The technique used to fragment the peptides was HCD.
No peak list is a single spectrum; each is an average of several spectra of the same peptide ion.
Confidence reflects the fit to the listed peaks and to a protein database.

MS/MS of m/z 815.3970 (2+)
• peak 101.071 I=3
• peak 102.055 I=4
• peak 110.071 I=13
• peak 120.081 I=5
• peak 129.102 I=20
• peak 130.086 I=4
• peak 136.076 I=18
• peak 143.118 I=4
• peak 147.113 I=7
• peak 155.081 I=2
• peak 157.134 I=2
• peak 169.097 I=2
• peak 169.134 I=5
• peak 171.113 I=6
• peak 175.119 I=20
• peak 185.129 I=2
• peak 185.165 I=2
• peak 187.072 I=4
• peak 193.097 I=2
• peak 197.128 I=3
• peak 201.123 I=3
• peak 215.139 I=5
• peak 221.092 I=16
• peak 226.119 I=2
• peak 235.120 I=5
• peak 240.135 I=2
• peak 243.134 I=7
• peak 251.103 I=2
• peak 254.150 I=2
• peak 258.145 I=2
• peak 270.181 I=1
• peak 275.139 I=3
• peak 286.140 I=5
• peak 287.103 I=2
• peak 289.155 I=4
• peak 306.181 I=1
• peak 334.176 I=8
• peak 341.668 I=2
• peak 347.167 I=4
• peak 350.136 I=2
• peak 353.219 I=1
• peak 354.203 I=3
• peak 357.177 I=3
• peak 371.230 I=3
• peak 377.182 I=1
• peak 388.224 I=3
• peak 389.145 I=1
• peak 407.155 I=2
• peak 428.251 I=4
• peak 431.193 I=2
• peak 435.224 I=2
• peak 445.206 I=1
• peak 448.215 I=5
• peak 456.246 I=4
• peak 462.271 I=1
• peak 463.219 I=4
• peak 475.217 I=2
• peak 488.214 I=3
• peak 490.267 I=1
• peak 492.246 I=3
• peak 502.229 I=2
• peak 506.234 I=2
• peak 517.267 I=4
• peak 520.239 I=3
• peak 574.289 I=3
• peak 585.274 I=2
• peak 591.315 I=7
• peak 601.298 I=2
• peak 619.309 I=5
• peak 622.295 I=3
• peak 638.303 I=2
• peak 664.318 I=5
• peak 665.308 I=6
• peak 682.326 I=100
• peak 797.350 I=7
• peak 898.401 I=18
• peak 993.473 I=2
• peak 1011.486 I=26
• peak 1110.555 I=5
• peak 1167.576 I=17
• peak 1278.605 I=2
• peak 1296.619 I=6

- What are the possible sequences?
  YGLEGVITDPHTGDR 0.99

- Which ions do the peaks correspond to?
  102.055	Imm-E
110.071	Imm-H
136.076	Imm-Y
143.118	int(GL-CO)
171.113	int(GL)
175.119	y1
187.072	int(EG)
193.097	a2
197.128	int(IT-H2O)
215.139	int(IT)
221.092	b2
235.120	int(PH)
243.134	int(LE)
270.181	int(GVI)
286.140	int(EGV)
306.181	a3
334.176	b3
347.167	y3
357.177	int(GLEG)
371.230	int(GVIT)
431.193	y4-NH3
435.224	a4
445.206	b4-H2O
448.215	y4
463.219	b4
492.246	a5
502.229	b5-H2O
520.239	b5
585.274	y5
591.315	a6
601.298	b6-H2O
619.309	b6
664.318	y6-H2O
682.326	y6
797.350	y7
898.401	y8
993.473	y9-H2O
1011.486	y9
1110.555	y10
1167.576	y11
1278.605	y12-H2O
1296.619	y12

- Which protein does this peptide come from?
  Putative glutamate--cysteine ligase 2 (ybdK, P77213), residues 290 to 304.

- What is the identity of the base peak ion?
  m/z 682.326 is y6: the last 6 residues (PHTGDR), charge 1+.

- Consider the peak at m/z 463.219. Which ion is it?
  The peak at m/z 463.219 belongs to b4, i.e. the first 4 residues (YGLE), charge 1+.

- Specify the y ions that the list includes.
  y1, y3, y4, y5, y6, y7, y8, y9, y10, y11 and y12.